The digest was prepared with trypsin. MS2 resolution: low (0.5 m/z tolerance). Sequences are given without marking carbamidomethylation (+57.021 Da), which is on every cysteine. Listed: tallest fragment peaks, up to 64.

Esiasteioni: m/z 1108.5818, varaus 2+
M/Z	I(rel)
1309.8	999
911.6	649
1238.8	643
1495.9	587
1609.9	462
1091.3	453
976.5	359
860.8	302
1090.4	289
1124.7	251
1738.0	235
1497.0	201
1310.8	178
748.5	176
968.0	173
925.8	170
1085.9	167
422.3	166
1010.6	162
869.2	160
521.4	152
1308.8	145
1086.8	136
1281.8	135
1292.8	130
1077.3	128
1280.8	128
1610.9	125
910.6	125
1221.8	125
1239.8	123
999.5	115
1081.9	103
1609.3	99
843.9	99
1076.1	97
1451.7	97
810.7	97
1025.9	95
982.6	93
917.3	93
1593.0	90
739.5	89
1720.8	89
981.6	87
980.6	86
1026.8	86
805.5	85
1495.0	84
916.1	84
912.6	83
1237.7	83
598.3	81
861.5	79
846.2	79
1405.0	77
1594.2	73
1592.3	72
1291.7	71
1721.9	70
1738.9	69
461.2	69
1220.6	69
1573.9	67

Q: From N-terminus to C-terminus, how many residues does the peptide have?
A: 18 amino acid residues.

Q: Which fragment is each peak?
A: y3 at 422.3, y4 at 521.4, y6 at 748.5, y7 at 911.6, y8 at 1010.6, y9 at 1124.7, y10 at 1238.8, y11 at 1309.8, y12 at 1495.9, y13 at 1609.9, y13++ at 805.5, y14 at 1738.0, y16++ at 976.5, y10-H2O at 1220.6, y10-NH3 at 1221.8, y11-H2O at 1291.7, y11-NH3 at 1292.8, y14-H2O++ at 860.8, b4-H2O at 461.2, b12-NH3 at 1451.7, y7 isotope at 912.6, y10 isotope at 1239.8, y11 isotope at 1310.8, y12 isotope at 1497.0, y13 isotope at 1610.9, y14 isotope at 1738.9

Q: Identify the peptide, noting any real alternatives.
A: YTTIQNWANNVYNLVTK[Label:13C(6)15N(2)]R[Label:13C(6)15N(4)]
Posterior probability: 0.99
Other candidates: none in contention

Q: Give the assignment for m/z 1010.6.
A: The ion y8 gives the peak at m/z 1010.6; it corresponds to the last 8 residues (VYNLVTKR), charge 1+.